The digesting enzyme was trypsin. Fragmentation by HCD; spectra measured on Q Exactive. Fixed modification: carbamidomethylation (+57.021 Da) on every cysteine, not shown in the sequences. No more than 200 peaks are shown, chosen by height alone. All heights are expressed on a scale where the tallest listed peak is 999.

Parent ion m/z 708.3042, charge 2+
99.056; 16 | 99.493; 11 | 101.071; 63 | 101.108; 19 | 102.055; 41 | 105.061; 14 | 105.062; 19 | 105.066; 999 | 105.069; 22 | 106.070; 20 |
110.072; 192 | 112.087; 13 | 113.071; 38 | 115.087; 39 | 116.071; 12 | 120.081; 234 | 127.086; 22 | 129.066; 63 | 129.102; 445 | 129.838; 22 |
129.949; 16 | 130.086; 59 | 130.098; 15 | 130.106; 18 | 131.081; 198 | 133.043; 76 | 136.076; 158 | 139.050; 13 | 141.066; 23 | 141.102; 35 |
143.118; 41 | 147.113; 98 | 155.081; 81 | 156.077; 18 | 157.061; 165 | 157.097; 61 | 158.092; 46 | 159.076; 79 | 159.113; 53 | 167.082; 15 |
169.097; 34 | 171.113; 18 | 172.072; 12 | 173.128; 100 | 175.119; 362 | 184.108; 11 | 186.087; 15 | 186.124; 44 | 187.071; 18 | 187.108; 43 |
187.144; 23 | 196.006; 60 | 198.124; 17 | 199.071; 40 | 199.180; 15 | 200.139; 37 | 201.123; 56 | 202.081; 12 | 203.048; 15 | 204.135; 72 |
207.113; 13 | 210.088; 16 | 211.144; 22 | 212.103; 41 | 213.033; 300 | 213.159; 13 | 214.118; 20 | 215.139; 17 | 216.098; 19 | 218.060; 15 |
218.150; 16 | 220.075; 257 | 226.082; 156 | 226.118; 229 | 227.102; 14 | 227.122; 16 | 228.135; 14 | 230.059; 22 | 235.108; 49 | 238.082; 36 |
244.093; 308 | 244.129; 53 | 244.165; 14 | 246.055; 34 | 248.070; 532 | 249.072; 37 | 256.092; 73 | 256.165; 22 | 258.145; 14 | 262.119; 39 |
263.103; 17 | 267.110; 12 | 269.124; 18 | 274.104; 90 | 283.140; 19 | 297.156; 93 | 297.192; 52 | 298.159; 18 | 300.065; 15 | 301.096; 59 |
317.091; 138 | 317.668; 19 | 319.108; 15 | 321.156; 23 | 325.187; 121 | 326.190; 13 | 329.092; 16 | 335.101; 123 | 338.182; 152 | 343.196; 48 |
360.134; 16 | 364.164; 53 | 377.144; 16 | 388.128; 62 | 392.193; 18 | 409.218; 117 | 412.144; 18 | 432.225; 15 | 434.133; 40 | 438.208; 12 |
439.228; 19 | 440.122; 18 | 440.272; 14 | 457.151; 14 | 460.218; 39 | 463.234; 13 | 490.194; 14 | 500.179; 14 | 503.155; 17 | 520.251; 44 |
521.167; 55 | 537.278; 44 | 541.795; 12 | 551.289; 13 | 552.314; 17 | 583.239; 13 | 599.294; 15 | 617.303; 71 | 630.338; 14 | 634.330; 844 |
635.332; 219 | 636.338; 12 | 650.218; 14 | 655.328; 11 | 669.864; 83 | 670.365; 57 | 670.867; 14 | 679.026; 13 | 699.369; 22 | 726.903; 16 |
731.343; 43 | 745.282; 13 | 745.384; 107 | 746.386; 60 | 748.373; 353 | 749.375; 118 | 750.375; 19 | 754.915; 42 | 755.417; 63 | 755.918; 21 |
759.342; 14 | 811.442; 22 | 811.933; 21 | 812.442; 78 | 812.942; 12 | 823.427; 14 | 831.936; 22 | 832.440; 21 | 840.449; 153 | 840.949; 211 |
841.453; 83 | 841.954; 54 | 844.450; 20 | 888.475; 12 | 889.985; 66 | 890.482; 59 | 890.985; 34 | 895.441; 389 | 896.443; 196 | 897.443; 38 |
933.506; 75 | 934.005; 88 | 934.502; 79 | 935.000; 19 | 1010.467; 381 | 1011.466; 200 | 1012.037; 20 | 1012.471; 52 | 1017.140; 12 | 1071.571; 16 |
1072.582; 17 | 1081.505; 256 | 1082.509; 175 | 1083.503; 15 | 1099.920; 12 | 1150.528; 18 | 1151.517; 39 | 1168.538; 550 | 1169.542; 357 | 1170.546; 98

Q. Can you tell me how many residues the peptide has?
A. Residue count: 12.

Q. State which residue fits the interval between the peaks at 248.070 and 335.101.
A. Gap of 87.031 observed, consistent with residue mass 87.032 for serine (S).

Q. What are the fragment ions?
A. y1 at 175.119, y2 at 338.182, y3 at 409.218, y4 at 537.278, y5 at 634.330, y6 at 748.373, y7 at 895.441, y8 at 1010.467, y9 at 1081.505, y10 at 1168.538, b2 at 248.070, b3 at 335.101, b5 at 521.167, y1-NH3 at 158.092, y2-NH3 at 321.156, y3-NH3 at 392.193, y4-NH3 at 520.251, y5-NH3 at 617.303, y6-NH3 at 731.343, y10-H2O at 1150.528, y10-NH3 at 1151.517, b2-H2O at 230.059, b3-H2O at 317.091, b4-H2O at 388.128, b5-H2O at 503.155, b6-H2O at 650.218, a2 at 220.075, internal SA-CO at 131.081, internal SA-H2O at 141.066, internal SA at 159.076, internal NP-CO at 184.108, internal AD at 187.071, internal PQ-CO at 198.124, internal AY-CO at 207.113, internal NP at 212.103, internal PQ at 226.118, internal AY at 235.108, internal SAD-H2O at 256.092, internal FN at 262.119, internal DF at 263.103, internal SAD at 274.104, internal PQA at 297.156, internal CSA-H2O at 301.096, internal CSA at 319.108, internal DFN at 377.144, internal CSAD at 434.133, internal PQAY at 460.218, imm(Q) at 101.071, imm(R-NH3) at 112.087, imm(F) at 120.081, imm(C(cam)) at 133.043, imm(Y) at 136.076, internal PQ iso1 at 227.122, b2 iso1 at 249.072, internal PQA iso1 at 298.159, y5 iso1 at 635.332, y5 iso2 at 636.338, y6 iso1 at 749.375, y6 iso2 at 750.375, y7 iso1 at 896.443, y7 iso2 at 897.443, y8 iso1 at 1011.466, y8 iso2 at 1012.471, y9 iso1 at 1082.509, y9 iso2 at 1083.503, y10 iso1 at 1169.542, y10 iso2 at 1170.546

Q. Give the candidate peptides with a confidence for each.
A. SCSADFNPQAYR, 0.99

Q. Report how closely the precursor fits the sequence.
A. Against the calculated m/z of 708.3041, the error is +0.2 ppm.